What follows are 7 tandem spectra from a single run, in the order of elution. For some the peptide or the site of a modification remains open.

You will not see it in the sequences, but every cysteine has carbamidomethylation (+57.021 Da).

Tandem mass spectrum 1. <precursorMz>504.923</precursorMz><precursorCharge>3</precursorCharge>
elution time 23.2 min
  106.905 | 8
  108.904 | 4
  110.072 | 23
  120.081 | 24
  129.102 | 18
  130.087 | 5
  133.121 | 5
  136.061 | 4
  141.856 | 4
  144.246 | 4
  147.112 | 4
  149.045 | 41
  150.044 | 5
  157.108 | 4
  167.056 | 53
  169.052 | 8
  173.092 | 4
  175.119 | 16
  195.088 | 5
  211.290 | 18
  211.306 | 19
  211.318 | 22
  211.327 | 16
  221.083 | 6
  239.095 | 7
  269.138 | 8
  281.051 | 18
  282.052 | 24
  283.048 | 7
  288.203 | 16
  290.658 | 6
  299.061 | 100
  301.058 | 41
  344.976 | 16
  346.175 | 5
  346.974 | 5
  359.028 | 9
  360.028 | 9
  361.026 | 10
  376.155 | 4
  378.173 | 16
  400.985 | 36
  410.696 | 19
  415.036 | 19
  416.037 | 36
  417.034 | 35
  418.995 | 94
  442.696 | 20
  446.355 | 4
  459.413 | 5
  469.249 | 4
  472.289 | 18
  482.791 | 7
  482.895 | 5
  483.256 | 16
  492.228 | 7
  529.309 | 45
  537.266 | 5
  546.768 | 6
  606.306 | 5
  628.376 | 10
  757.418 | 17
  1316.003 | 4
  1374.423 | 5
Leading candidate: WRGHAM[Oxidation]EVGPLSR isolated at M+1 (confidence 99%)
PTMs: oxidation on M6
Peak identities: 175.12: y1 +R, 472.29: y4 +PLS, 529.31: y5 +G, 628.38: y6 +V, 757.42: y7 +E, 537.27: b4, 269.14: b4^2, 378.17: b6^2 +AM[Oxidation], 442.70: b7^2 +E, 492.23: b8^2 +V, 157.11: y1-18, 483.26: precursor-64^3, 110.07: imm(H)

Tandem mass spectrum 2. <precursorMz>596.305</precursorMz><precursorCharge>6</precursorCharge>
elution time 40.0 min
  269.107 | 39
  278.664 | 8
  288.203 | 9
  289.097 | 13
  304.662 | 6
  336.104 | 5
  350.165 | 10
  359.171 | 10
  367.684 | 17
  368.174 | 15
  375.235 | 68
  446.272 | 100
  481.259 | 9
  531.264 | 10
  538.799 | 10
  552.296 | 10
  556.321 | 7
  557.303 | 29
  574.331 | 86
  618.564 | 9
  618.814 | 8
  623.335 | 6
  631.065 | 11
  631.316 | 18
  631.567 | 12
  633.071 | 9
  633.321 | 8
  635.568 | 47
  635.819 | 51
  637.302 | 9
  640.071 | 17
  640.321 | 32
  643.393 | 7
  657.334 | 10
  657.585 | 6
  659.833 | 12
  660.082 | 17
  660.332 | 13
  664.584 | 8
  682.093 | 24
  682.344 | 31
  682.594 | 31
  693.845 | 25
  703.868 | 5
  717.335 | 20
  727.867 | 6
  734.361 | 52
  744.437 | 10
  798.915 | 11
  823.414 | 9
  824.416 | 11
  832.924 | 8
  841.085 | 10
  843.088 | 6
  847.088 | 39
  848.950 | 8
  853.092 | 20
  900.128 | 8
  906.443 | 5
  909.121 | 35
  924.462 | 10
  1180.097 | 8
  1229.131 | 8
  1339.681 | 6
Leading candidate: HMVLAAAETHPDIPIVLHQDHGSSPAICQASIR isolated at M+1 (confidence 99%)
PTMs: only the fixed ones
Peak identities: 288.20: y2 +IR, 375.24: y3 +S, 446.27: y4 +A, 574.33: y5 +Q, 734.36: y6 +C, 367.68: y6^2, 269.11: b2 +HM, 368.17: b3 +V, 481.26: b4 +L, 552.30: b5 +A, 623.34: b6 +A, 823.41: b8 +AE, 924.46: b9 +T, 531.26: b10^2 +H, 637.30: b12^2 +PD, 693.85: b13^2 +I, 798.92: b15^2 +PI, 853.09: b24^3, 909.12: b26^3 +PA, 556.32: y5-18, 557.30: y5-17, 278.66: y5-18^2, 717.34: y6-17, 359.17: y6-17^2, 350.17: b3-18, 906.44: b9-18, 289.10: int CQ, 824.42: b8 isotope

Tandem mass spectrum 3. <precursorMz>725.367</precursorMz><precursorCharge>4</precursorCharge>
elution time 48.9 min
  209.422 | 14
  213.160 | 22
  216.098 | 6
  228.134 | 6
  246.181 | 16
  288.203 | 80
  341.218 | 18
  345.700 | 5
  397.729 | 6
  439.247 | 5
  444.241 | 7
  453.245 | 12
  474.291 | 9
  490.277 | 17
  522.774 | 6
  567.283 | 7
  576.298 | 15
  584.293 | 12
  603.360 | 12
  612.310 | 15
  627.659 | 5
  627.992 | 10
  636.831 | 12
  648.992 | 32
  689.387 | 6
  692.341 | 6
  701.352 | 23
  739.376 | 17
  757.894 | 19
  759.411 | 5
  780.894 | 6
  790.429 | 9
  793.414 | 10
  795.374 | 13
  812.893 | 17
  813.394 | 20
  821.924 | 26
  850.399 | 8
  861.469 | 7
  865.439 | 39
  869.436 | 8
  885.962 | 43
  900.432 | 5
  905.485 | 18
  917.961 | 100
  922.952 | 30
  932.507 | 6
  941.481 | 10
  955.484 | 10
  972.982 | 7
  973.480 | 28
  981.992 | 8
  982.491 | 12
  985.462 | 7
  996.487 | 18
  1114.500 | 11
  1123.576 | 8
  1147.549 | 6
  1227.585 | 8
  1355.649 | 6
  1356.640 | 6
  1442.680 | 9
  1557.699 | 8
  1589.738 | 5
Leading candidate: PAALHISSQFDSGAIEVEALDRADDIR isolated at M+2 (confidence 99%)
PTMs: none
Peak identities: 288.20: y2 +IR, 522.77: y9^2, 636.83: y11^2 +VE, 701.35: y12^2 +E, 757.89: y13^2 +I, 793.41: y14^2 +A, 821.92: y15^2 +G, 865.44: y16^2 +S, 922.95: y17^2 +D, 996.49: y18^2 +F, 1147.55: y21^2 +SSQ, 490.28: b5, 603.36: b6 +I, 345.70: b7^2 +S, 905.49: b9 +SQ, 453.25: b9^2, 584.29: b11^2 +FD, 692.34: y12-18^2, 759.41: b8-18, 444.24: b9-18^2, 739.38: b15-18^2, 216.10: int SQ

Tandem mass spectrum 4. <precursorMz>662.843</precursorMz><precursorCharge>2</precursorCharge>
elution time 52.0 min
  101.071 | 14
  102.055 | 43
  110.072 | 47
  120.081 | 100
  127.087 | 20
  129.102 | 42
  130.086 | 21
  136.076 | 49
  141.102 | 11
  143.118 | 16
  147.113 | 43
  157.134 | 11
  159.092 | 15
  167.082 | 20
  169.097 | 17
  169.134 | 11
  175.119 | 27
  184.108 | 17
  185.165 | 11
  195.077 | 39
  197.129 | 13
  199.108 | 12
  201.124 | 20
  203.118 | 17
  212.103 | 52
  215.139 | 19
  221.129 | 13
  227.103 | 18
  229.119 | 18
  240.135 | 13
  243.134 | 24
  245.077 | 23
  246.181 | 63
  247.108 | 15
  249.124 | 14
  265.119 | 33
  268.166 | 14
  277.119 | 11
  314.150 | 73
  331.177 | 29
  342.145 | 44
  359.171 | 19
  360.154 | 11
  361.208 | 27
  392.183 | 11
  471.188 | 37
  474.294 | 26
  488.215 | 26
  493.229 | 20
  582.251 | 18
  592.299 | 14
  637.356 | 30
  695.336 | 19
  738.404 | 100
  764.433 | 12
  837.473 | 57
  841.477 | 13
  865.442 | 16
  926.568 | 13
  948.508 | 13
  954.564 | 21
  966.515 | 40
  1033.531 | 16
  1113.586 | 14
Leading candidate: [Delta:H(2)C(2)]-QGFEVTYLDVK (confidence 70%)
Peak identities: 147.11: y1 +K, 246.18: y2 +V, 361.21: y3 +D, 474.29: y4 +L, 637.36: y5 +Y, 738.40: y6 +T, 837.47: y7 +V, 966.52: y8 +E, 1113.59: y9 +F, 212.10: b2 +[Delta:H(2)C(2)]-QG, 359.17: b3 +F, 488.22: b4 +E, 129.10: y1-18, 130.09: y1-17, 948.51: y8-18, 195.08: b2-17, 342.15: b3-17, 471.19: b4-17, 127.09: a1, 184.11: a2, 331.18: a3, 201.12: int VT, 229.12: int EV, 247.11: int TY-18, 249.12: int FE-28, 265.12: int TY, 277.12: int FE, 392.18: int YLD, 493.23: int EVTY, 101.07: imm(Q), 102.06: imm(E), 120.08: imm(F), 136.08: imm(Y)

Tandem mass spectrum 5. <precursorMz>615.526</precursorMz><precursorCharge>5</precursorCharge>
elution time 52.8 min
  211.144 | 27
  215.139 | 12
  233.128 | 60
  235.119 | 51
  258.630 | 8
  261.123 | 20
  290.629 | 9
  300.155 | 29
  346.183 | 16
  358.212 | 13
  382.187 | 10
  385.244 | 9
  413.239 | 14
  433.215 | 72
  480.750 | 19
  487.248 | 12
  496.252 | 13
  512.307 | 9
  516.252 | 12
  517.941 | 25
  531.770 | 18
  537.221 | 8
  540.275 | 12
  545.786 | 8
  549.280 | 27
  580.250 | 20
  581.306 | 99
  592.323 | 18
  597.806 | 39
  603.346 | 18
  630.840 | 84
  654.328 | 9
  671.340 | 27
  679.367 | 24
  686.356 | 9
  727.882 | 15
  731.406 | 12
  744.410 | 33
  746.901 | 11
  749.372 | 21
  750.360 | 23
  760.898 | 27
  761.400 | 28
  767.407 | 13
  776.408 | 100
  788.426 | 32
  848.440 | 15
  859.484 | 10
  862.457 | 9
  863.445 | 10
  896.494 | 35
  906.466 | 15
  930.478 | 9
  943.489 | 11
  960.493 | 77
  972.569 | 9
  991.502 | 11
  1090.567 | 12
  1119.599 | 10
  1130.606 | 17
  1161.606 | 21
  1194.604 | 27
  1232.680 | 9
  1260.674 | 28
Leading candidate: VAEIVIHFHDVPYPLFPHPLGIM[Oxidation]SGNR isolated at M+2 (confidence 99%)
PTMs: oxidation on M23
Peak identities: 346.18: y3 +GNR, 433.22: y4 +S, 580.25: y5 +M[Oxidation], 290.63: y5^2, 750.36: y7 +GI, 863.45: y8 +L, 960.49: y9 +P, 480.75: y9^2, 549.28: y10^2 +H, 1194.60: y11 +P, 597.81: y11^2, 671.34: y12^2 +F, 727.88: y13^2 +L, 776.41: y14^2 +P, 517.94: y14^3, 906.47: y16^2 +PY, 300.16: b3 +VAE, 413.24: b4 +I, 512.31: b5 +V, 1161.61: b10, 581.31: b10^2, 1260.67: b11 +V, 630.84: b11^2, 679.37: b12^2 +P, 760.90: b13^2 +Y, 516.25: y5-64, 258.63: y5-64^2, 686.36: y7-64, 896.49: y9-64, 540.28: y10-18^2, 1130.61: y11-64, 744.41: y14-64^2, 767.41: y14-18^2, 385.24: a4, 1232.68: a11, 211.14: int PL, 233.13: int PY-28, 235.12: int PH, 261.12: int PY, 358.21: int PLF, 382.19: int FPH, 537.22: int HFHD, 592.32: int PLFPH, 761.40: b13^2 isotope

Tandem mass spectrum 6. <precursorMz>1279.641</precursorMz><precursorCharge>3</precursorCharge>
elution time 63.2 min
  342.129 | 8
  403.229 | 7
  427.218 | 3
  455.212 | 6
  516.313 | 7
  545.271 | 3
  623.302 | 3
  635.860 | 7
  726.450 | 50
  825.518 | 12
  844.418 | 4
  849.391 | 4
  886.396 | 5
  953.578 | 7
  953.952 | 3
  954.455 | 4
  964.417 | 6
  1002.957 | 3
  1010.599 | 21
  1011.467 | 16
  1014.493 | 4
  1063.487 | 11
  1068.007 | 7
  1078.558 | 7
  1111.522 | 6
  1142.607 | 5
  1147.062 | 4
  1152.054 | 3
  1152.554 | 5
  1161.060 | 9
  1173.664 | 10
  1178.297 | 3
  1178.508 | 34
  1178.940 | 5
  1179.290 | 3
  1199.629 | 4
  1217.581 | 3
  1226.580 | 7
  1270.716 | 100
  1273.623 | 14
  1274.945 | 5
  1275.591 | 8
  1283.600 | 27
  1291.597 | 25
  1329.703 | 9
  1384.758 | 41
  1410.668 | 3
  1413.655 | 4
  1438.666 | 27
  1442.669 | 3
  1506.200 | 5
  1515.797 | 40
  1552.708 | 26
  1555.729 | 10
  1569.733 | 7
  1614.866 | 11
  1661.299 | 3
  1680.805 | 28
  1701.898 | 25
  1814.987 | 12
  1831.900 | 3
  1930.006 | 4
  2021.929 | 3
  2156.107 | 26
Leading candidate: GMDFEIRDVDLFNKPEDISVMNPYGQVPILVER isolated at M+1 (confidence 99%)
PTMs: none
Peak identities: 403.23: y3 +VER, 516.31: y4 +L, 726.45: y6 +PI, 825.52: y7 +V, 953.58: y8 +Q, 1010.60: y9 +G, 1173.66: y10 +Y, 1270.72: y11 +P, 635.86: y11^2, 1384.76: y12 +N, 1515.80: y13 +M, 1614.87: y14 +V, 1701.90: y15 +S, 1814.99: y16 +I, 1930.01: y17 +D, 2156.11: y19 +PE, 1078.56: y19^2, 1142.61: y20^2 +K, 1199.63: y21^2 +N, 1329.70: y23^2 +LF, 849.39: b7, 964.42: b8 +D, 1063.49: b9 +V, 1178.51: b10 +D, 1291.60: b11 +L, 1438.67: b12 +F, 1552.71: b13 +N, 1680.81: b14 +K, 953.95: b16^2 +PE, 2021.93: b17 +D, 1011.47: b17^2, 1068.01: b18^2 +I, 1111.52: b19^2 +S, 1161.06: b20^2 +V, 1226.58: b21^2 +M, 1283.60: b22^2 +N, 1413.66: b24^2 +PY, 1506.20: b26^2 +GQ, 1555.73: b27^2 +V, 1002.96: b17-17^2, 1152.05: b20-18^2, 1152.55: b20-17^2, 1217.58: b21-18^2, 1410.67: a12, 1273.62: precursor-17^3, 342.13: int PED, 455.21: int PEDI, 545.27: int PYGQV, 954.46: b16^2 isotope

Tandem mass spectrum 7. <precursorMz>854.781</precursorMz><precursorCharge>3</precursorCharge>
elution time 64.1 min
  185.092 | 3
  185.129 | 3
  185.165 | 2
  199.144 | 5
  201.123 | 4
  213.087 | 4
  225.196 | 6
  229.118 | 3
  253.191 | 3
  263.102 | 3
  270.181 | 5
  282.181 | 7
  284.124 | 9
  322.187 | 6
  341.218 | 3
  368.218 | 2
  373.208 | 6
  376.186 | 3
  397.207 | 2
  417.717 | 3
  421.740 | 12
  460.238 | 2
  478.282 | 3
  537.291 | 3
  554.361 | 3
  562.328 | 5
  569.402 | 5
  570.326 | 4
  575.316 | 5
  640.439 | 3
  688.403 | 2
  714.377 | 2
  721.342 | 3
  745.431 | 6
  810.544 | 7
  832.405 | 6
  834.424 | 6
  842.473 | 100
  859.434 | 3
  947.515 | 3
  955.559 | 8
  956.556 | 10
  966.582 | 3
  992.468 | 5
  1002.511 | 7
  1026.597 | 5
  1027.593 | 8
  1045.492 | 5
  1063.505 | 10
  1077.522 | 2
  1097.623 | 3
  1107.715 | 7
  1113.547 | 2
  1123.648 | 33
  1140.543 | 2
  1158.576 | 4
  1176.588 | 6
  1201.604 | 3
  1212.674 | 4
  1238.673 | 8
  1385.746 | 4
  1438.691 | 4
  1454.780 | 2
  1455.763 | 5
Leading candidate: VVAATQGSYDALFDPALPGLSLAER isolated at M+1 (confidence 99%)
PTMs: none
Peak identities: 575.32: y5, 688.40: y6 +L, 842.47: y8 +PG, 421.74: y8^2, 955.56: y9 +L, 478.28: y9^2, 1026.60: y10 +A, 1123.65: y11 +P, 562.33: y11^2, 1238.67: y12 +D, 1385.75: y13 +F, 199.14: b2 +VV, 270.18: b3 +A, 341.22: b4 +A, 570.33: b6 +TQ, 714.38: b8 +GS, 992.47: b10 +YD, 1063.51: b11 +A, 1176.59: b12 +L, 1438.69: b14 +FD, 859.43: b9-18, 1045.49: b11-18, 1158.58: b12-18, 185.09: int DP-28, 185.13: int AL, 201.12: int LS, 213.09: int DP, 263.10: int FD, 282.18: int PAL, 284.12: int DPA, 376.19: int LFD, 397.21: int DPAL, 956.56: y9 isotope, 1027.59: y10 isotope

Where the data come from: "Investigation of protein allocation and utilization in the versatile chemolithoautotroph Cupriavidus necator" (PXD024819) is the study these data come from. Organism of origin: Cupriavidus necator H16. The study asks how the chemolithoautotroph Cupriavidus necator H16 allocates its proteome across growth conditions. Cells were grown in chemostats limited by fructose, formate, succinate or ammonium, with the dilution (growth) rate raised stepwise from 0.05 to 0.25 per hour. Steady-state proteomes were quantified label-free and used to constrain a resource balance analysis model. Bead-beating lysis in urea/TEAB, DTT reduction, chloroacetamide alkylation, Lys-C and trypsin digestion, SPE cleanup; nanoLC C18 (50 cm) 90 min gradient on Q Exactive HF, data-dependent top-8 acquisition, label-free. Sample details: strain: H16 (DSM 428); genome: GCA_000009285.2; material: whole cells; setting: chemostat steady state; medium: minimal medium, ammonium limitation (fructose carbon source); dilution rate: 0.20 per hour. Peptides were generated by digestion with trypsin. Fragmentation by HCD; spectra measured on Q Exactive HF.